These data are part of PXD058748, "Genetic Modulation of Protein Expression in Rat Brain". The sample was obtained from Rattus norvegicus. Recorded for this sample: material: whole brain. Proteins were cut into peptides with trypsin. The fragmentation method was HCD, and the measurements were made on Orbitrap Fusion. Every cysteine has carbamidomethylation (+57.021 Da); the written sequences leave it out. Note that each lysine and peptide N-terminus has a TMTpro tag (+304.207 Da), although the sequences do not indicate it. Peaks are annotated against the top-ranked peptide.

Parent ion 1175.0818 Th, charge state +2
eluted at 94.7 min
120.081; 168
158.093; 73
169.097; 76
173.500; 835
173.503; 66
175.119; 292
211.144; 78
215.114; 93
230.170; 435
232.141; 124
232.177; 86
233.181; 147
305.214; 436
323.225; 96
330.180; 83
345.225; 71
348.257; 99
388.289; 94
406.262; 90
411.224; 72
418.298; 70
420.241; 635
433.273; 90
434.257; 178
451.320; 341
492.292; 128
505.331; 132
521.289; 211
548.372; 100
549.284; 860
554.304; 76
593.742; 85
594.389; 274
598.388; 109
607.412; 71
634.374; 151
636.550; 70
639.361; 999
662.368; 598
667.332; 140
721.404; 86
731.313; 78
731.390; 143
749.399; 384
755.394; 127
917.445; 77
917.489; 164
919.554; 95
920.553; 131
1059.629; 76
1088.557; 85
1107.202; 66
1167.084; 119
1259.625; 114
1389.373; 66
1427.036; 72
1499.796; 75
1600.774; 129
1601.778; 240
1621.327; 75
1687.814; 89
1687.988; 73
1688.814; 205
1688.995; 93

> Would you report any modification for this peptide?
None.

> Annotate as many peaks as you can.
* 175.119 = y1
* 232.141 = y2
* 345.225 = y3
* 492.292 = y4
* 639.361 = y5
* 917.445 = y7
* 1600.774 = y15
* 1687.814 = y16
* 420.241 = b1
* 549.284 = b2
* 662.368 = b3
* 749.399 = b4
* 917.489 = b6
* 158.093 = y1-NH3
* 215.114 = y2-NH3
* 731.390 = b4-H2O
* 521.289 = a2
* 634.374 = a3
* 721.404 = a4
* 169.097 = internal PA
* 120.081 = F immonium
* 305.214 = cleaved tag
* 1601.778 = y15 iso1

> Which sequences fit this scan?
DELSPASSGNAVYDFFIGR
Posterior probability: 99%

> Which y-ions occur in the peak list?
y1, y2, y3, y4, y5, y7, y15 and y16.

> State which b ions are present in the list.
b1, b2, b3, b4 and b6.

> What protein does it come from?
Delta(14)-sterol reductase LBR (Lbr, O08984), residues 359 to 377 (shared; other genes: 1).

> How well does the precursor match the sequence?
A theoretical m/z of 1175.0877 puts the error at -5.1 ppm.